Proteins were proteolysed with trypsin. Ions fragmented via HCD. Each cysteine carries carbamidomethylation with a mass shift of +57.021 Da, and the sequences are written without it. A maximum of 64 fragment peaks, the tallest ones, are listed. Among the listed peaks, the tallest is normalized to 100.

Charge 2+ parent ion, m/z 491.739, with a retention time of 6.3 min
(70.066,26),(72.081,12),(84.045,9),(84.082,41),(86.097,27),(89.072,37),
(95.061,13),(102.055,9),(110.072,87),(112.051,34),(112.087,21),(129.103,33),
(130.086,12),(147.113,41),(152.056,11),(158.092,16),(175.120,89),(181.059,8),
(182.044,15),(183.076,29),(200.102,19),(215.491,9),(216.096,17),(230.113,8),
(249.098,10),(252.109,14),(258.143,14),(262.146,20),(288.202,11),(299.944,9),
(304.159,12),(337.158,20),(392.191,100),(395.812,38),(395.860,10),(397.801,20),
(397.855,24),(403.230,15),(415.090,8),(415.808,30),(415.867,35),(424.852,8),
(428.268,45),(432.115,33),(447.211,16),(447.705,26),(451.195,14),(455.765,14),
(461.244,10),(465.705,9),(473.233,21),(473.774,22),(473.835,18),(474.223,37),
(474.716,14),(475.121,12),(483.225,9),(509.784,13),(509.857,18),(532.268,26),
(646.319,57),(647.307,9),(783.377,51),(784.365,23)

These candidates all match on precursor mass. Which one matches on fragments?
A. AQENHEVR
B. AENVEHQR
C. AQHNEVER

The answer is C. The b and y ion matches total 5 for A, 1 for B and 9 for C.

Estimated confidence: 99%
Fragment ions:
ion	m/z
y6^2	392.191
y1	175.120
H immonium	110.072
y5	646.319
y6	783.377
b2-17	183.076
y7-17^2	447.705
y4	532.268
R-17 immonium	112.087
b3	337.158
b2	200.102
y7-18^2	447.211
y1-17	158.092
y3	403.230
V immonium	72.081
y2	304.159
E immonium	102.055
precursor-17^2	483.225
E-18 immonium	84.045